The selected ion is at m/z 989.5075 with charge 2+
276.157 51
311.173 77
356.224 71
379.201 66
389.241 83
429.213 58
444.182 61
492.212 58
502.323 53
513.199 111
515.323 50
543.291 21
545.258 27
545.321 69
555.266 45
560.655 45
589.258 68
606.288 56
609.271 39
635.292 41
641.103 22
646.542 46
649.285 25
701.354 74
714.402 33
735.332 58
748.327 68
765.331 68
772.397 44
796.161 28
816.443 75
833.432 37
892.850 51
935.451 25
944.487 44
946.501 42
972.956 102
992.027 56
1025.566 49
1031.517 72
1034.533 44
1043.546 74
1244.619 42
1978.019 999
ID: IQSTLDNYVQGEQIIEK (90%)
Modifications: none
Chemical formula: C86H140N22O31
Calculated mass: 1977.0055 Da
Precursor mass error: -2.5 ppm
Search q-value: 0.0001
Protein match: Inner nuclear membrane protein HEH2 (HEH2, Q03281)
Protein's organism: Saccharomyces cerevisiae
Labelled peaks:
276.157 51 y2+
311.173 77 b3-H2O+
356.224 71 ?
379.201 66 ?
389.241 83 y3+
429.213 58 ?
444.182 61 ?
492.212 58 ?
502.323 53 y4+
513.199 111 ?
515.323 50 ?
543.291 21 ?
545.258 27 ?
545.321 69 ?
555.266 45 ?
560.655 45 ?
589.258 68 ?
606.288 56 ?
609.271 39 ?
635.292 41 ?
641.103 22 ?
646.542 46 ?
649.285 25 ?
701.354 74 ?
714.402 33 ?
735.332 58 ?
748.327 68 ?
765.331 68 ?
772.397 44 b7+
796.161 28 ?
816.443 75 y7+
833.432 37 ?
892.850 51 ?
935.451 25 b8+
944.487 44 y8+
946.501 42 ?
972.956 102 ?
992.027 56 ?
1025.566 49 y9-H2O+
1031.517 72 ?
1034.533 44 b9+
1043.546 74 ?
1244.619 42 ?
1978.019 999 parent+

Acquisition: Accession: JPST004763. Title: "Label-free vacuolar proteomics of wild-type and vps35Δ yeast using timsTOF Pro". The sample originates from Saccharomyces cerevisiae. Sample details: strain: BY4741; material: isolated vacuoles; genotype: vps35 deletion; time: stationary phase. The proteins had been digested by trypsin. Mass spectrometer used: timsTOF Pro.